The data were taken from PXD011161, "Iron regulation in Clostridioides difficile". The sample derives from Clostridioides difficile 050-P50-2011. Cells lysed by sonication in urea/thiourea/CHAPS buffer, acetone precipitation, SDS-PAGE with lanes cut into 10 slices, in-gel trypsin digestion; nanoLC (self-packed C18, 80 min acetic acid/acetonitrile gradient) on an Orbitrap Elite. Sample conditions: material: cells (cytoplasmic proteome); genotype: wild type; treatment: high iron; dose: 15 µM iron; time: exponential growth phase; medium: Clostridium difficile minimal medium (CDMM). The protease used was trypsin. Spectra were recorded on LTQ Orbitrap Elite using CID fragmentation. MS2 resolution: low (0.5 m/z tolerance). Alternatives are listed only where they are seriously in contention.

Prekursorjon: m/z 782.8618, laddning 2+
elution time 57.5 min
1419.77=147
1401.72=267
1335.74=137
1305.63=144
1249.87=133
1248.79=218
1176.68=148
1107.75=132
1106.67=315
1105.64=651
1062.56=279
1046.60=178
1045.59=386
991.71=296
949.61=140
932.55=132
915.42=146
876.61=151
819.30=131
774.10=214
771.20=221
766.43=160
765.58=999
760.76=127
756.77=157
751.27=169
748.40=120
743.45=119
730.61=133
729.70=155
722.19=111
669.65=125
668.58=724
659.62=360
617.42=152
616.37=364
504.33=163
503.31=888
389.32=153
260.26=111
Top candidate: DNSE(me)NDM(ox)LLNEIK
Estimated confidence: fairly high
Theoretical neutral mass: 1563.7087 Da
Intensity explained: 71%
Bonds covered: 10 of 12
Annotated peaks:
260.26 y2
389.32 y3
503.31 y4
504.33 y4 isotope
616.37 y5
617.42 y5 isotope
659.62 y11-H2O 2+
668.58 y11 2+
729.70 y6
774.10 p-H2O 2+
819.30 b7-NH3
876.61 y7
932.55 b8-NH3
949.61 b8
991.71 y8
1045.59 b9-NH3
1046.60 b9-NH3 isotope
1062.56 b9
1105.64 y9
1106.67 y9 isotope
1176.68 b10
1248.79 y10
1249.87 y10 isotope
1305.63 b11
1335.74 y11
1401.72 b12-NH3